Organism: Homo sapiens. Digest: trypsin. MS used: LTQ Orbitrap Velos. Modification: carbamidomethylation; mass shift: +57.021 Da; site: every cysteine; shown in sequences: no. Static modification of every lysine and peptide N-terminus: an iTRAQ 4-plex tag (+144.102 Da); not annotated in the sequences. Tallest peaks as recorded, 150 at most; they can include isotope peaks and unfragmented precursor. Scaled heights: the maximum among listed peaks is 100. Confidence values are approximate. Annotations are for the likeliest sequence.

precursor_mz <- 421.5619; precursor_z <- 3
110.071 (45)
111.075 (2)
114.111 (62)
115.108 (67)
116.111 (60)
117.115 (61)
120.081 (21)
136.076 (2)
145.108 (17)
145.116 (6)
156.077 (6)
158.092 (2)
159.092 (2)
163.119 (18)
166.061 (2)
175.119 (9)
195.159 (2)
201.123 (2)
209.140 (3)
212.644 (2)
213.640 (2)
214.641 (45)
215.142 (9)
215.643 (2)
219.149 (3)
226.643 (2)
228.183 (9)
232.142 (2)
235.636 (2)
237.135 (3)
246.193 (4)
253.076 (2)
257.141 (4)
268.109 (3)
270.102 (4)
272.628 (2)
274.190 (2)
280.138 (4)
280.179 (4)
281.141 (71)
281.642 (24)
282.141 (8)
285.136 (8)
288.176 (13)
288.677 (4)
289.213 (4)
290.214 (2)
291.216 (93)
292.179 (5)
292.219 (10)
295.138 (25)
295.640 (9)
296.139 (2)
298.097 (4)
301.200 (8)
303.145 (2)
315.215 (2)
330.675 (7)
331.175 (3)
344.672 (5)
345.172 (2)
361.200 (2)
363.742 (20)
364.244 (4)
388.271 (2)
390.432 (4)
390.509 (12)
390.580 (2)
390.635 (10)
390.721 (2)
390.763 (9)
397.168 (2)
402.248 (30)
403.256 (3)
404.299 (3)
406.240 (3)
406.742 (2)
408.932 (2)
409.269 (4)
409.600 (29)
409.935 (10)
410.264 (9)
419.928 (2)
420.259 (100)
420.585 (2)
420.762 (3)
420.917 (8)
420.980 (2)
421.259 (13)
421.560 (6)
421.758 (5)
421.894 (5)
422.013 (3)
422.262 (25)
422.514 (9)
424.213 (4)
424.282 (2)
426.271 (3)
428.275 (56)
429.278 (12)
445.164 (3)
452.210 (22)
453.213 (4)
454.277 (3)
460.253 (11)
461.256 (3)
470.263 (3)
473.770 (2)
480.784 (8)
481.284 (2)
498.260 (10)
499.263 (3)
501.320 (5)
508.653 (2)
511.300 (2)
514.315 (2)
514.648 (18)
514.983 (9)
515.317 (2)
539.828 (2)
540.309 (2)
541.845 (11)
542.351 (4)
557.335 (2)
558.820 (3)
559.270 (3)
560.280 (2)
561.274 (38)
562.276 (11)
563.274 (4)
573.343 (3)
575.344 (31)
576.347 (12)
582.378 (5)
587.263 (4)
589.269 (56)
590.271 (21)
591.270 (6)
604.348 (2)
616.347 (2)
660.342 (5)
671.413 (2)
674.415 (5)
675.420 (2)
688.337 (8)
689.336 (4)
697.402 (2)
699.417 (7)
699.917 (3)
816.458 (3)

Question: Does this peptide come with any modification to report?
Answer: Nope.

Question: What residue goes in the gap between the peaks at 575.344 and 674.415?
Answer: Observed 99.071, residue mass 99.068, matched to valine (V).

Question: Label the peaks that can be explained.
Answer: y1+ +K (291.22) | y2+ +H (428.28) | y2++ (214.64) | y3+ +F (575.34) | y3++ (288.18) | y4+ +V (674.42) | y5++ +H (406.24) | b1+ +F (292.18) | b2+ +C (452.21) | b3+ +H (589.27) | b3++ (295.14) | b4+ +V (688.34) | b4++ (344.67) | y1-NH3+ (274.19) | y2-H2O+ (410.26) | y3-H2O+ (557.34) | a2+ (424.21) | a3+ (561.27) | a4+ (660.34) | p+++ (421.56) | internal HV-CO (209.14) | internal HV (237.14) | internal FH-CO (257.14) | internal CH-CO (270.10) | internal FH (285.14) | internal CH (298.10) | internal CHV (397.17) | imm H (110.07) | imm F (120.08) | cleaved tag (145.11) | reporter ion (114.11) | reporter ion (115.11) | reporter ion (116.11) | reporter ion (117.12) | imm H isotope (111.08) | y2++ isotope (215.14) | y2++ 2nd isotope (215.64) | y3++ isotope (288.68) | y1+ isotope (292.22) | b3++ isotope (295.64) | b3++ 2nd isotope (296.14) | b4++ isotope (345.17) | y5++ isotope (406.74) | p+++ isotope (421.89) | y2+ isotope (429.28) | b2+ isotope (453.21) | a3+ isotope (562.28) | a3+ 2nd isotope (563.27) | y3+ isotope (576.35) | b3+ isotope (590.27) | b3+ 2nd isotope (591.27) | y4+ isotope (675.42) | b4+ isotope (689.34)

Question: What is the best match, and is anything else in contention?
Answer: FCHVFHK
Confidence in the match: very strong, 98%

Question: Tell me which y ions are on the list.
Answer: y1, y2, y3, y4 and y5.

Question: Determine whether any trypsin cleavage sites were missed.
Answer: None.